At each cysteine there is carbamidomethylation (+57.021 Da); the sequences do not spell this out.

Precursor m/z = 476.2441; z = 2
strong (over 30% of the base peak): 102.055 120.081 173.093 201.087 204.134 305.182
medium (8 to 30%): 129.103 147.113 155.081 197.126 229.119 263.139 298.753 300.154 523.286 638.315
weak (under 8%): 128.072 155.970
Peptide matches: {"AELDAFTGK": "high, 99%"}
Calculated monoisotopic mass: 950.4709 Da; Error: +2.9 ppm; Intensity explained: 87%; Cleavages seen: 6 of 8; Protein: GumN family protein (HMPREF9195_02336, A0AA87TDW6)
Annotated peaks: a2+ 173.093, y3+ 305.182, Imm-F 120.081, Imm-E 102.055, b2+ 201.087, y2+ 204.134, LD internal 229.119, y5+ 523.286, LDA internal 300.154, y6+ 638.315, y1+ 147.113, y1-H2O+ 129.103

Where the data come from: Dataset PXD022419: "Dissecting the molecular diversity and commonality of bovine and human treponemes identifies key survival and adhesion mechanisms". Sample conditions: material: cell pellet. Protease for the digest: trypsin. Spectrometer: Q Exactive.